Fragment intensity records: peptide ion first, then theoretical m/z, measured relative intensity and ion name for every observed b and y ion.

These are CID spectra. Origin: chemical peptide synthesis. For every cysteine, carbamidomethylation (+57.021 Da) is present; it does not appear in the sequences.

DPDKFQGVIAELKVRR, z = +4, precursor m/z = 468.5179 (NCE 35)
213.087,2 (b(2))
328.114,2 (b(3))
328.882,11 (y(8)+++)
336.237,12 (y(5)++)
361.905,3 (y(9)+++)
366.172,2 (b(6)++)
380.912,4 (y(10)+++)
394.682,2 (b(7)++)
400.759,7 (y(6)++)
423.598,1 (y(11)+++)
430.288,13 (y(3))
436.277,48 (y(7)++)
444.217,7 (b(8)++)
456.209,1 (b(4))
472.621,3 (y(12)+++)
492.819,100 (y(8)++)
500.759,2 (b(9)++)
515.319,10 (y(13)+++)
542.353,7 (y(9)++)
553.662,67 (y(14)+++)
566.318,1 (b(15)+++)
570.864,27 (y(10)++)
586.012,12 (y(15)+++)
600.798,1 (b(11)++)
603.277,1 (b(5))
634.893,2 (y(11)++)
708.428,3 (y(12)++)
731.336,2 (b(6))
770.922,1 (b(14)++)
788.357,5 (b(7))
887.426,4 (b(8))

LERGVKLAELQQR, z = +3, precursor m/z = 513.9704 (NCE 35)
175.119,13 (y(1))
200.121,2 (b(3)++)
243.134,3 (b(2))
272.664,1 (y(4)++)
278.166,3 (b(5)++)
303.178,14 (y(2))
337.185,2 (y(5)++)
342.214,11 (b(6)++)
372.704,5 (y(6)++)
398.756,70 (b(7)++)
399.235,41 (b(3))
429.246,17 (y(7)++)
431.236,51 (y(3))
434.274,47 (b(8)++)
456.257,10 (b(4))
493.293,11 (y(8)++)
498.795,32 (b(9)++)
542.827,3 (y(9)++)
544.320,76 (y(4))
555.325,63 (b(5))
571.338,12 (y(10)++)
619.367,9 (b(11)++)
649.389,14 (y(11)++)
673.363,93 (y(5))
683.420,75 (b(6))
713.910,4 (y(12)++)
744.400,100 (y(6))
796.504,11 (b(7))
857.484,17 (y(7))
867.541,5 (b(8))
996.584,3 (b(9))

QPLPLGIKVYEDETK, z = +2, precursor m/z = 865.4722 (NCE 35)
696.374,29 (y(12)++)
752.917,29 (y(13)++)
801.443,14 (y(14)++)
847.540,100 (b(8))

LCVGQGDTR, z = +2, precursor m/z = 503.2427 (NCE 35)
175.119,2 (y(1))
274.122,45 (b(2))
276.167,30 (y(2))
373.190,20 (b(3))
391.194,2 (y(3))
430.212,4 (b(4))
446.701,19 (y(8)++)
448.215,16 (y(4))
558.270,7 (b(5))
576.274,6 (y(5))
615.292,1 (b(6))
633.295,67 (y(6))
730.319,27 (b(7))
732.363,100 (y(7))
831.367,1 (b(8))
892.394,3 (y(8))